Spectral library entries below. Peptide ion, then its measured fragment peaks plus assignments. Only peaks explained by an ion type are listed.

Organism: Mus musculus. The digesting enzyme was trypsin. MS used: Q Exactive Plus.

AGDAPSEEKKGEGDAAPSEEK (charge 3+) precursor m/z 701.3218
147.1129 79 y1
185.0918 49 internal-PS
240.1341 48 internal-AAP
244.0932 999 b3
258.1449 98 y2-H2O
276.1553 181 y2
287.1359 276 a4
315.1297 165 b4
443.1775 90 internal-PSEE
571.2715 63 y5-H2O
589.2839 421 y5
731.3523 157 y7
894.4125 153 y17^2+
903.4059 77 y9
1089.4800 84 y11
1199.5521 82 b12
1217.5742 56 y12
Match confidence: very high, 99%

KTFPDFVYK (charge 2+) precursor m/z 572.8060
84.0814 999 imm K-NH3
101.1077 43 a1
120.0811 163 imm F
129.1024 928 y1-H2O
130.0864 134 y1-NH3
136.0758 224 imm Y
147.1132 235 y1
213.1238 25 b2-NH3
310.1766 145 y2
360.1553 127 internal-FPD
556.3138 72 y4
768.3929 209 y6
835.4368 27 b7
915.4575 201 y7
1016.5146 79 y8
Match confidence: very high, 99%

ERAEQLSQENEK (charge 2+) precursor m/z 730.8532
129.1022 999 y1-H2O
130.0857 318 y1-NH3
147.1123 896 y1
244.0923 248 internal-EN
258.1428 313 y2-H2O
486.2300 259 b4
614.2919 266 b5
727.3708 782 b6
734.3207 244 y6
814.3992 303 b7
942.4615 277 b8
1071.4973 874 b9
1185.5396 314 b10
1314.5718 359 b11
Match confidence: very high, 98%